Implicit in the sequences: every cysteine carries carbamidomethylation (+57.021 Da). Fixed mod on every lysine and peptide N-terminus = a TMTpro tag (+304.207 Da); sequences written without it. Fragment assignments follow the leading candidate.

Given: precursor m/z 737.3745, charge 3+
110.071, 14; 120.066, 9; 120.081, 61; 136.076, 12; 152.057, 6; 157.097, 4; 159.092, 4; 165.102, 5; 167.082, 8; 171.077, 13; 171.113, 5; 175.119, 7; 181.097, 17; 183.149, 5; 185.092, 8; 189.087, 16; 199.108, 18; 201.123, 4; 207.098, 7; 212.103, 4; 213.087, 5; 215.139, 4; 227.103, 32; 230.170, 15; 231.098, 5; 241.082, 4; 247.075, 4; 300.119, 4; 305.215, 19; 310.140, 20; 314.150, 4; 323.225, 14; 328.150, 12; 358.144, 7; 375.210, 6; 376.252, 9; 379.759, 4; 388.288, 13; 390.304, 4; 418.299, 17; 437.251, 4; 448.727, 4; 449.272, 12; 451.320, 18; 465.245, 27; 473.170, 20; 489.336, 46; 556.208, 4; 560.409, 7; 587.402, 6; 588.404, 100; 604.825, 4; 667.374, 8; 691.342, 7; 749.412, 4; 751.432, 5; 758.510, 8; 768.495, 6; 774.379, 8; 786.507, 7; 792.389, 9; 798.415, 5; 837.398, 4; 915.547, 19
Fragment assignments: 120.066 [y_1] | 189.087 [y_2-H2O] | 207.098 [y_2] | 305.215 [intact tag] | 310.140 [internal-PTE-H2O] | 328.150 [internal-PTE] | 358.144 [internal-PEM] | 390.304 [a_1] | 418.299 [b_1] | 473.170 [internal-PEMD] | 489.336 [b_2] | 560.409 [a_3] | 588.404 [b_3] | 758.510 [a_5] | 768.495 [b_5-H2O] | 786.507 [b_5] | 915.547 [b_6]
Potential peptides:
* LAVPTEVSTEVPEMDTST [90%]
PTMs: only the fixed ones | Mass error: +0.9 ppm | Matched intensity: 42% | Cleavages seen: 7 of 17 | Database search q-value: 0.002 | Protein: Zinc finger protein 593 (ZNF593, O00488) | Position in protein: 117-134 | Species: Homo sapiens | Neutral mass: 2209.102 Da | Order taken from the database: P4-T5, V7-T16

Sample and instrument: The sample was sourced from Homo sapiens. Digestion enzyme: trypsin. Run on Orbitrap Exploris 480, fragmented with HCD.